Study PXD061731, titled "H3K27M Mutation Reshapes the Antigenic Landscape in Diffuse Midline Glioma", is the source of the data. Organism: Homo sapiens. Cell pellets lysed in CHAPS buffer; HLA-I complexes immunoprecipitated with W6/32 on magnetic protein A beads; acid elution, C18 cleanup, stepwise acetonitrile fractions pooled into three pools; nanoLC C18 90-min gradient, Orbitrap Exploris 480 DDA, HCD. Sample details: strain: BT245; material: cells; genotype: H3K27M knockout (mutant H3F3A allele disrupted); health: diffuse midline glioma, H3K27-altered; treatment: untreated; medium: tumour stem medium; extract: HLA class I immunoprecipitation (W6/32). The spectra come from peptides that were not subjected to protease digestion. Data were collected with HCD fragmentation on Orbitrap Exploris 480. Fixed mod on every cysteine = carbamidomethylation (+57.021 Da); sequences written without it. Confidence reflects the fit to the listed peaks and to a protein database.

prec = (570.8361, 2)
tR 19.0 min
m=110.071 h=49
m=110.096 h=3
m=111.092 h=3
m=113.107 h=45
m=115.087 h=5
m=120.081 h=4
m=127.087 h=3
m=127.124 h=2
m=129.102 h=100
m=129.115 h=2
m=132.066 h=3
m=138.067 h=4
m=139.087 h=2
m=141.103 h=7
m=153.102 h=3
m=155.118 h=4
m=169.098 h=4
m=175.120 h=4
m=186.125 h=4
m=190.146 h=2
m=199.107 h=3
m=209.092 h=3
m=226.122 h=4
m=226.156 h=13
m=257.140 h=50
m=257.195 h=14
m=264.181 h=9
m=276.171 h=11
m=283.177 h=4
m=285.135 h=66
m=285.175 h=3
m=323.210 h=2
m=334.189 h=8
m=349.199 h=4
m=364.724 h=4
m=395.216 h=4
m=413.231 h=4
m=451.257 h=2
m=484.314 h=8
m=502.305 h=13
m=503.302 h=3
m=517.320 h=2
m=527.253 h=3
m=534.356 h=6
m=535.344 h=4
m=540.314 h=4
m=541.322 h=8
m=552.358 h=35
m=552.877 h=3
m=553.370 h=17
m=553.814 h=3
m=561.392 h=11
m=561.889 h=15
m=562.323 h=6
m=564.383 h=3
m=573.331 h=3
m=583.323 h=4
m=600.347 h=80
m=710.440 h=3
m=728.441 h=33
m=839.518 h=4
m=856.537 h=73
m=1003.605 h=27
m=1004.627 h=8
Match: HFKKPGLTGR [0.99]
Molecular formula: C52H85N17O12 | Precursor error: +1.1 ppm | Share of listed intensity explained: 57% | Organism: Homo sapiens | Neutral mass: 1139.658 Da | Order not fixed by the main ion series: P5-G9
Ion assignments: 110.071 imm(H) | 120.081 imm(F) | 129.115 imm(R) | 175.120 y1 | 226.156 KP internal | 257.140 a2 | 257.195 KK internal | 276.171 FK internal | 283.177 KPG internal | 285.135 b2 | 364.724 y7++ | 395.216 b3-H2O | 413.231 b3 | 502.305 y9++ | 541.322 b4 | 562.323 parent-NH3++ | 583.323 y6-NH3 | 600.347 y6 | 728.441 y7 | 839.518 y8-NH3 | 856.537 y8 | 1003.605 y9